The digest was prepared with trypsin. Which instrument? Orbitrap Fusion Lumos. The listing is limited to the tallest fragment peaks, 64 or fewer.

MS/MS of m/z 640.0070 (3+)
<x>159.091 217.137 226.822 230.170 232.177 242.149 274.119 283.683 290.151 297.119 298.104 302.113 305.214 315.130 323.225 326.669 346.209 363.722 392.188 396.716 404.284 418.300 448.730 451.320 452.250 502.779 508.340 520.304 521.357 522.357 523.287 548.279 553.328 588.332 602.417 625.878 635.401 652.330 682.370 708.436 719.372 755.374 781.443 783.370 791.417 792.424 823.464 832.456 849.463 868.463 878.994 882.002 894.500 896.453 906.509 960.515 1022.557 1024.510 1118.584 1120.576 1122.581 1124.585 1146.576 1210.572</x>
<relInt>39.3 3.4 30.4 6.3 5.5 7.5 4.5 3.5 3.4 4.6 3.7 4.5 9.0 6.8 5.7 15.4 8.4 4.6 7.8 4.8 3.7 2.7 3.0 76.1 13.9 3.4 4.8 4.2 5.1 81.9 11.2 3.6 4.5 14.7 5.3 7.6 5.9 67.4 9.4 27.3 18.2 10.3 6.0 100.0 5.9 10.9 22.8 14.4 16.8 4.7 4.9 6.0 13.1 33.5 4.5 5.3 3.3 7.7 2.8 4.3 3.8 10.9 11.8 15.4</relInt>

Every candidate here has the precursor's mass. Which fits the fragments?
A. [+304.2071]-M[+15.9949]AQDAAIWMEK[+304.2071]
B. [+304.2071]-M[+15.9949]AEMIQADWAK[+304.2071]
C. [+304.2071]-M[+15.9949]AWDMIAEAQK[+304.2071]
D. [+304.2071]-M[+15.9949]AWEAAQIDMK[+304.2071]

The answer is B. Tally of matched b and y ions: 3 for A, 13 for B, 3 for C and 3 for D.

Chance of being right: 99%
Annotated peaks: 159.091 imm. W; 242.149 internal IQ; 274.119 internal DW-CO; 302.113 internal DW; 305.214 whole tag; 315.130 internal QAD; 346.209 y3-NH3++; 451.320 y1; 452.250 b1; 502.779 y6-H2O++; 522.357 y2; 523.287 b2; 588.332 b3-CH4SO; 652.330 b3; 708.436 y3; 719.372 b4-CH4SO; 755.374 a4; 783.370 b4; 823.464 y4; 832.456 b5-CH4SO; 868.463 a5; 894.500 y5; 896.453 b5; 960.515 b6-CH4SO; 1022.557 y6; 1024.510 b6; 1146.576 b8-CH4SO; 1210.572 b8